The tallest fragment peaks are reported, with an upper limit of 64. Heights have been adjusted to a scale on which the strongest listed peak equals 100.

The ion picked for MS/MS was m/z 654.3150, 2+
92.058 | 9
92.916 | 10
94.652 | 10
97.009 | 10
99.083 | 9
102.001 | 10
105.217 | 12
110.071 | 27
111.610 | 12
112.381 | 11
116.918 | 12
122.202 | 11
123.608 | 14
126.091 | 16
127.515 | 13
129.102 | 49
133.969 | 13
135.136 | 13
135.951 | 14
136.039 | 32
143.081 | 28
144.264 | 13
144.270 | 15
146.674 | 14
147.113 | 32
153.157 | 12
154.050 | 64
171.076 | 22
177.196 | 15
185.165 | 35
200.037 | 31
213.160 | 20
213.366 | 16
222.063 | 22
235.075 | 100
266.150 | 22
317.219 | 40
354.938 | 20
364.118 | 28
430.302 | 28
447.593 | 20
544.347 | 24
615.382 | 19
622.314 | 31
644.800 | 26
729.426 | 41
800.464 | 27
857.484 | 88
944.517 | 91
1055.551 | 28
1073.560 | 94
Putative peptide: SM(ox)ESGANANLK(ac)K
Estimated probability: 90%
Modified residues: oxidation on M2 and acetylation on K11; Formula: C52H90N16O21S; Theoretical neutral mass: 1306.6187 Da; Mass error: -2.5 ppm; Bonds covered: 10 of 11; From protein: MotA/TolQ/ExbB proton channel family protein (CLI71_07610, A0A0H5B5E1); Residues: 144-155; Observed mass: 1306.615 Da; Residues whose order the peaks leave open: S1-M2
Peak annotations:
| m/z | ion |
|---|---|
| 126.091 | imm K(ac)-NH3 |
| 129.102 | y1-H2O |
| 147.113 | y1 |
| 171.076 | b2-CH4SO |
| 235.075 | b2 |
| 317.219 | y2 |
| 364.118 | b3 |
| 430.302 | y3 |
| 544.347 | y4 |
| 615.382 | y5 |
| 622.314 | p-CH4SO++ |
| 729.426 | y6 |
| 800.464 | y7 |
| 857.484 | y8 |
| 944.517 | y9 |
| 1055.551 | y10-H2O |
| 1073.560 | y10 |

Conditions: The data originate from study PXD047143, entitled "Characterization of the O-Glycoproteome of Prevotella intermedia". Source organism: Prevotella intermedia ATCC 25611 = DSM 20706. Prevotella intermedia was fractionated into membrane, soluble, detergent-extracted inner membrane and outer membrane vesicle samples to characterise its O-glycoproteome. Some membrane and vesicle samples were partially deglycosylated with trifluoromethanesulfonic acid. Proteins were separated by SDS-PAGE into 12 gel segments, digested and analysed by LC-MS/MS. Experimental condition: strain: ATCC 25611. Proteins were subjected to digestion with trypsin. Mass spectrometer: Orbitrap Fusion Lumos.